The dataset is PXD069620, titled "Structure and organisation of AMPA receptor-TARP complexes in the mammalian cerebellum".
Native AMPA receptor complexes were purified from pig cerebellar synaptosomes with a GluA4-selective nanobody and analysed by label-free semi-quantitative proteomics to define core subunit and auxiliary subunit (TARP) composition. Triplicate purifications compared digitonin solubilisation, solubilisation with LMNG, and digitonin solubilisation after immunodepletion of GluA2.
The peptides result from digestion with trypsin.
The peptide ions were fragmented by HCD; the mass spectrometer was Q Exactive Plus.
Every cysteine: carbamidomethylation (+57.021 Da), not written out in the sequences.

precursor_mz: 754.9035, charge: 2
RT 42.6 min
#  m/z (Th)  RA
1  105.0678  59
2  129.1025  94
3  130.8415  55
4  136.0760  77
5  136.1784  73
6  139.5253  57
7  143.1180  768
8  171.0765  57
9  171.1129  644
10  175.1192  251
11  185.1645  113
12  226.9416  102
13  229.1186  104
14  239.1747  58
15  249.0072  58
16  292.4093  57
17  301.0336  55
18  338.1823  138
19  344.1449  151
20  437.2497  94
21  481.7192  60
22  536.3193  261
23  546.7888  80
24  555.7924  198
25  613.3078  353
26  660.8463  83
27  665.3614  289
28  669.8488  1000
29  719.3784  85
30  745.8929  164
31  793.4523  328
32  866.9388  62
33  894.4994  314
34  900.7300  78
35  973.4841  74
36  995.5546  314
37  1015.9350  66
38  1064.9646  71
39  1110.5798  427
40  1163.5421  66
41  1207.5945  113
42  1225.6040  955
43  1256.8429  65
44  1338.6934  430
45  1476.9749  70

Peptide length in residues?
Residue count: 13.

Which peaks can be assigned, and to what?
136.0760: imm. Y, 143.1180: a2, 171.1129: b2, 175.1192: y1, 229.1186: int(ID), 338.1823: y2, 344.1449: int(IDD), 437.2497: y3, 536.3193: y4, 546.7888: y9-18^2+, 555.7924: y9^2+, 613.3078: y10^2+, 660.8463: y11-18^2+, 665.3614: y5, 669.8488: y11^2+, 719.3784: y12^2+, 745.8929: precursor-18^2+, 793.4523: y6, 894.4994: y7, 973.4841: b9, 995.5546: y8, 1110.5798: y9, 1207.5945: y10-18, 1225.6040: y10, 1338.6934: y11

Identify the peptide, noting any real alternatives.
AVIDDTTKEVVYR (confidence 99%)

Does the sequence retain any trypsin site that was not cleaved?
The missed-cleavage count is 1, with no cut after K8.

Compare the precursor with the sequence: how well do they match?
Since the calculated m/z is 754.9014, the error works out to +2.8 ppm.

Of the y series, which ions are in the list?
y1, y2, y3, y4, y5, y6, y7, y8, y9, y10, y11 and y12.